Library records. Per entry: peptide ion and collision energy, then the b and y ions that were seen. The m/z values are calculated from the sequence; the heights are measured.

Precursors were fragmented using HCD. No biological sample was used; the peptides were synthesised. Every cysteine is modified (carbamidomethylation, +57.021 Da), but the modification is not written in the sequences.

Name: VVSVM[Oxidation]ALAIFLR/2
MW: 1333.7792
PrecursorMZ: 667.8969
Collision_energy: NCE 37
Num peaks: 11
175.119 42 y1
199.144 61 b2
286.176 27 b3
288.203 8 y2
435.271 23 y3
548.355 41 y4
619.393 79 y5
732.477 79 y6
803.514 100 y7
950.549 58 y8
1136.650 36 y10

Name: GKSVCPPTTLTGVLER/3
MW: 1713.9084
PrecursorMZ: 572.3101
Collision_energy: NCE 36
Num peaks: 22
175.119 29 y1
186.124 19 b2
273.156 2 b3
304.162 7 y2
315.157 4 b6 2+
337.695 1 y6 2+
372.224 4 b4
417.246 26 y3
516.314 18 y4
532.255 18 b5
543.811 1 y10 2+
573.336 86 y5
592.338 8 y11 2+
629.308 8 b6
674.383 100 y6
787.467 22 y7
827.408 6 b8
888.515 21 y8
928.456 14 b9
989.563 8 y9
1041.540 2 b10
1086.615 4 y10

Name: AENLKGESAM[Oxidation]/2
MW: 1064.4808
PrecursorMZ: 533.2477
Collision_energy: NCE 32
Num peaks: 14
166.053 100 y1
201.087 33 b2
237.090 23 y2
315.130 33 b3
324.122 5 y3
428.214 9 b4
510.186 6 y5
613.330 3 b6
638.281 28 y6
742.373 5 b7
751.365 11 y7
829.405 10 b8
865.408 36 y8
900.442 12 b9

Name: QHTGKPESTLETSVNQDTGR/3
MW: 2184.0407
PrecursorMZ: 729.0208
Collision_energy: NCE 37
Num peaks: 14
175.119 19 y1
232.140 8 y2
266.125 21 b2
333.188 69 y3
424.194 17 b4
448.215 25 y4
576.274 28 y5
690.317 100 y6
789.385 52 y7
876.417 75 y8
960.469 6 y18 2+
977.465 86 y9
1106.507 59 y10
1219.591 19 y11